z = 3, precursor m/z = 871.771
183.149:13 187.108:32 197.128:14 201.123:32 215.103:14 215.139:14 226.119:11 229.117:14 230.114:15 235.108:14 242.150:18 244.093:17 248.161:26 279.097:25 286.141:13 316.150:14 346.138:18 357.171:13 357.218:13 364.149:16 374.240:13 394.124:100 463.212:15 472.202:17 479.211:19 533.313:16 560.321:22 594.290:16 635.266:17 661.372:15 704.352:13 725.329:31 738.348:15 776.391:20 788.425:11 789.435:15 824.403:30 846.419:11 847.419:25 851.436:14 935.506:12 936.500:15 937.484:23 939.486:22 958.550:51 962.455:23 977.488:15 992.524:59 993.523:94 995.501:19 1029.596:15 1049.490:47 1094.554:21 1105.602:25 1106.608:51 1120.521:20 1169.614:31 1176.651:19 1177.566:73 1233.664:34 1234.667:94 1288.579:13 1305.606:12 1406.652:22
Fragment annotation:
y2: 248.161
y4: 533.313
y5: 661.372
y6: 776.391
y7: 847.419
y8: 962.455
y9: 1049.490
y10: 1120.521
y11: 1177.566
y12: 1305.606
y13: 1406.652
b2: 235.108
b3: 364.149
b4: 463.212
b6: 738.348
b7: 851.436
b9: 995.501
b10: 1094.554
y12-NH3: 1288.579
b3-H2O: 346.138
b9-H2O: 977.488
int(SEV): 316.150
Peptide candidates:
#1 FSEVFQISGVITQGASDADQWVTK	probable
Modified residues: none
Theoretical neutral mass: 2612.2758 Da
Share of listed intensity explained: 30%
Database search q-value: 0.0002
Neutral mass: 2612.291 Da
Another precursor seems to contribute: YDDIGAIGFDLWQVK, 2+, precursor 870.43. Ions: b2 279.097, y3 374.240, b3 394.124, y4 560.321, b6 635.266, y6 788.425, y8 992.524, y9 1105.602, y11 1233.664

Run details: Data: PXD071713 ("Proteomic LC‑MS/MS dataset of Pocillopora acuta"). Sample from Pocillopora acuta. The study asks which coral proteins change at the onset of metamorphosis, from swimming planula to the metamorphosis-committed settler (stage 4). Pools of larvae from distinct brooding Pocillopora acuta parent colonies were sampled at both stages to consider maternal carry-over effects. The sample: material: whole larvae (pool of 10); time: stage 4 settler. The peptides result from digestion with trypsin. Mass spectrometer Q Exactive HF, fragmentation HCD.